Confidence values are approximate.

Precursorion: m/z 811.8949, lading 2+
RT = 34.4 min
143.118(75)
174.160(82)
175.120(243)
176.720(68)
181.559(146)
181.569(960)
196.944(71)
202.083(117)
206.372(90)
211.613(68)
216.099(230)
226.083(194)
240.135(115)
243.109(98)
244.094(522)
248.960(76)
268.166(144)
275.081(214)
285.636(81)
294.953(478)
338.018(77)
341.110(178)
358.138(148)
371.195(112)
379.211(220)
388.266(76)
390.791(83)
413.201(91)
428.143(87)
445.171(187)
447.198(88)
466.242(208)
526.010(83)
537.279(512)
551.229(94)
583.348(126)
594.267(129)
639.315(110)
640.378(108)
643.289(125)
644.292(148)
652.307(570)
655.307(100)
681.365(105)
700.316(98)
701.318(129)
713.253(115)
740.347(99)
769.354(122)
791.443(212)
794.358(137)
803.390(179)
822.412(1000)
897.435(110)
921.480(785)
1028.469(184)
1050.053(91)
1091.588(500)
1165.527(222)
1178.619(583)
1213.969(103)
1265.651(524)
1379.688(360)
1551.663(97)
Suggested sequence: NENSSK[+42.0106]VK[+42.0106]DASGFR, probability 90%
Modified residues: acetylation on K6 and acetylation on K8
Molecular formula: C67H107N21O26
Monoisotopic mass: 1621.7696 Da
Bonds covered: 11 of 13
Protein: Bifunctional protein RIB2 (RIB2, Q12362)
Fragment ions: 175.120 is y1, 379.211 is y3, 466.242 is y4, 537.279 is y5, 652.307 is y6, 822.412 is y7, 921.480 is y8, 1091.588 is y9, 1178.619 is y10, 1265.651 is y11, 1379.688 is y12, 244.094 is b2, 358.138 is b3, 445.171 is b4, 226.083 is b2-H2O, 341.110 is b3-NH3, 428.143 is b4-NH3, 216.099 is a2, 202.083 is NS internal, 143.118 is imm. K(ac)

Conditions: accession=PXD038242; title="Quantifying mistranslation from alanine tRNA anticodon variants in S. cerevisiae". Material from Saccharomyces cerevisiae was analysed. The sample: material: cells; medium: medium lacking leucine and uracil. Proteins were proteolysed with trypsin. Setup: Orbitrap Eclipse, HCD.